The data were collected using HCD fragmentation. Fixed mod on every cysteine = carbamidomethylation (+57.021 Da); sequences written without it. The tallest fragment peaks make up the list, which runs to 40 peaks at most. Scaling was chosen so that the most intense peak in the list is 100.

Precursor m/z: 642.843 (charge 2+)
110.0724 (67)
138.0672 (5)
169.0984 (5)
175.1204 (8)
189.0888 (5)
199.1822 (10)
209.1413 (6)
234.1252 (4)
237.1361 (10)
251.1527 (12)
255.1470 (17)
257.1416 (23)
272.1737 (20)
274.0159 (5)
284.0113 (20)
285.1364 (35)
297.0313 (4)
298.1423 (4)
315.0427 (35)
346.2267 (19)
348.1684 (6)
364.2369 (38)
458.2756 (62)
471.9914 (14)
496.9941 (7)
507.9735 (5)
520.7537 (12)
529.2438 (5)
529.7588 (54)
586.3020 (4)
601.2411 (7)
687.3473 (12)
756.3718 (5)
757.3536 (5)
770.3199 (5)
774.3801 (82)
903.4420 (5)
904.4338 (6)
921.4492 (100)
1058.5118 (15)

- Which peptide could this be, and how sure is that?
    LLHFSNDSVPR, probability 0.99

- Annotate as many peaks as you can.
  y8 = 921.4492, y7 = 774.3801, imm H = 110.0724, y4 = 458.2756, y9++ = 529.7588, b3 = 364.2369, int HF = 285.1364, int HF-CO = 257.1416, y2 = 272.1737, b3-H2O = 346.2267, y2-NH3 = 255.1470, y9 = 1058.5118, y6 = 687.3473, y9-H2O++ = 520.7537, int LH = 251.1527, a2 = 199.1822, y1 = 175.1204, y7-H2O = 756.3718, y8-H2O = 903.4420, y7-NH3 = 757.3536, y10++ = 586.3020